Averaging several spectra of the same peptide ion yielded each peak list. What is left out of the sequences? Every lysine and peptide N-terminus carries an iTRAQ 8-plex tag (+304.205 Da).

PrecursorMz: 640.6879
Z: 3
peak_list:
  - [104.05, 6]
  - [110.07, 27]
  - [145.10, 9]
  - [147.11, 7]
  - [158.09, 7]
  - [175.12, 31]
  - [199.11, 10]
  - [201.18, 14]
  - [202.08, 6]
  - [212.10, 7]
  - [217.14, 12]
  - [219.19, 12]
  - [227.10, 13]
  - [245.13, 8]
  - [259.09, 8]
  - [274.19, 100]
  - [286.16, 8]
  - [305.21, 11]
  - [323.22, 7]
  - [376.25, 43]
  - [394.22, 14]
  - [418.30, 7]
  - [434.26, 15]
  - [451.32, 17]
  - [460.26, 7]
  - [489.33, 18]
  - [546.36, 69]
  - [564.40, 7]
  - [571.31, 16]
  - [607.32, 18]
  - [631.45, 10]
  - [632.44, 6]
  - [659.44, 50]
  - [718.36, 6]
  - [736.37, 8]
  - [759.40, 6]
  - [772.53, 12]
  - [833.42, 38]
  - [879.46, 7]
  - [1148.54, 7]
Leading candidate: AIGIISNNPEFADVR
Conf.: 0.99
Elemental formula: C78[13C]7H138N23[15N]O26
Calculated mass: 1919.0419 Da
Explained intensity: 70%
Cleavages seen: 11 of 14
Species: Escherichia coli
Annotation:
158.09  y1-17
175.12  y1
199.11  internal PE-28
202.08  internal SN
212.10  internal NP
227.10  internal PE
274.19  y2
305.21  intact tag
376.25  b1
460.26  y4
489.33  b2
546.36  b3
607.32  y5
631.45  a4
632.44  a4 M+1
659.44  b4
718.36  y6-18
736.37  y6
772.53  b5
833.42  y7
1148.54  y10

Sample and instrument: The sample was obtained from Escherichia coli. For these spectra the fragmentation method was HCD.